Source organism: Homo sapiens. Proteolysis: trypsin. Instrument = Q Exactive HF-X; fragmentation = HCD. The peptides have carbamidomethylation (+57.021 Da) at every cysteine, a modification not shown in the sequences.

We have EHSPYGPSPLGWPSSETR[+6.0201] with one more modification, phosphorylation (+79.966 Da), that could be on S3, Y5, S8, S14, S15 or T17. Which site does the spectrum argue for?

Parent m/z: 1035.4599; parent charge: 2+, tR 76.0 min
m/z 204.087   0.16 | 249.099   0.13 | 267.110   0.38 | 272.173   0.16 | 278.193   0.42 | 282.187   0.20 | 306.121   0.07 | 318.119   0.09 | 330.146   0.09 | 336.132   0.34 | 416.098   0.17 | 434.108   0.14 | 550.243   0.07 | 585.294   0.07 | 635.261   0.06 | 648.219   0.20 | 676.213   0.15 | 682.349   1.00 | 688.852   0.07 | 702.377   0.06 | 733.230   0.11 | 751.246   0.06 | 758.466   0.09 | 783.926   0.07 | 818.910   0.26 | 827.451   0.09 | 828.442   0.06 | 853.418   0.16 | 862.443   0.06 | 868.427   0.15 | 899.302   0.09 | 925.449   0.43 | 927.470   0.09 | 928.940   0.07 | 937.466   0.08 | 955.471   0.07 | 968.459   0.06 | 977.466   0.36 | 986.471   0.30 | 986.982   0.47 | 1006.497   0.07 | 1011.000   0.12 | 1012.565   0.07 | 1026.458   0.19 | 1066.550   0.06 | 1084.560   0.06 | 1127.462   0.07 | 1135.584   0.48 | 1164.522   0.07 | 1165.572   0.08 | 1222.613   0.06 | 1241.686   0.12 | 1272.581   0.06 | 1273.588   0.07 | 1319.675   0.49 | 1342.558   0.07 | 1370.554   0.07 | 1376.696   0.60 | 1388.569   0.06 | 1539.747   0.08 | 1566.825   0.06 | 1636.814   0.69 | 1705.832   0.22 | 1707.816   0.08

The modified site is S3, giving EHS[+79.9663]PYGPSPLGWPSSETR[+6.0201]. A modification at S3 accounts for b3+ at 434.108, y15++ at 818.910 and y15+ at 1636.814, whereas one at Y5 does not. The assignment to S3 agrees with y12+ at 1319.675, y13+ at 1376.696 and y15+ at 1636.814, while the assignment to S8 does not. ion(s): y6+ at 682.349, y13+ at 1376.696 and y15+ at 1636.814 | fits: S3 | does not fit: S14.

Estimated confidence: firm, 99%
Fragment matches: b2-H2O+ = 249.099, b2+ = 267.110, y2+ = 282.187, b3-H3PO4+ = 336.132, b3-H2O+ = 416.098, b3+ = 434.108, y5+ = 585.294, b5-H2O+ = 676.213, y6+ = 682.349, y13++ = 688.852, b6-H2O+ = 733.230, b6+ = 751.246, y15++ = 818.910, y16-H3PO4++ = 853.418, y7+ = 868.427, y8+ = 925.449, parent-H3PO4++ = 986.471, parent-H2O++ = 1026.458, b10-H2O+ = 1127.462, y10+ = 1135.584, y11+ = 1222.613, y12+ = 1319.675, b12-H2O+ = 1370.554, y13+ = 1376.696, b12+ = 1388.569, y14+ = 1539.747, y15+ = 1636.814, y16-H3PO4+ = 1705.832